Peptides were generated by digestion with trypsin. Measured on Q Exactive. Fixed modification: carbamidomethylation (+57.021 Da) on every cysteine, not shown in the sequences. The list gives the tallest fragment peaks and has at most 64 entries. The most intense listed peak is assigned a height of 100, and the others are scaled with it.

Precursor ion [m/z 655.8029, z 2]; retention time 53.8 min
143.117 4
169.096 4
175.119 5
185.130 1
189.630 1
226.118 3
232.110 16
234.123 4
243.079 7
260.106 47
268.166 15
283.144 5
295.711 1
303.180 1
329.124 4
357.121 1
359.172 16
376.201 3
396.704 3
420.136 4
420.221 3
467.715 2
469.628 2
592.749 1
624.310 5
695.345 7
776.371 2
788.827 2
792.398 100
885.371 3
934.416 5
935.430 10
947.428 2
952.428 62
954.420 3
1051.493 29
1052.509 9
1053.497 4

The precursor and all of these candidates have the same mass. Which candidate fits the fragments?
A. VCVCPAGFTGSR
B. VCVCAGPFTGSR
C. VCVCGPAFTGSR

Answer A: VCVCPAGFTGSR. Count the b and y ions that match: 10 for A, 8 for B and 8 for C.

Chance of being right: 99%
Fragment matches:
y1 175.119
y4 420.221
y6 624.310
y7 695.345
y8 792.398
y8++ 396.704
y9 952.428
y10 1051.493
b2 260.106
b3 359.172
y9-H2O 934.416
y9-H2O++ 467.715
a2 232.110
PA internal 169.096
PAG internal 226.118
CPA internal 329.124
CVC internal 420.136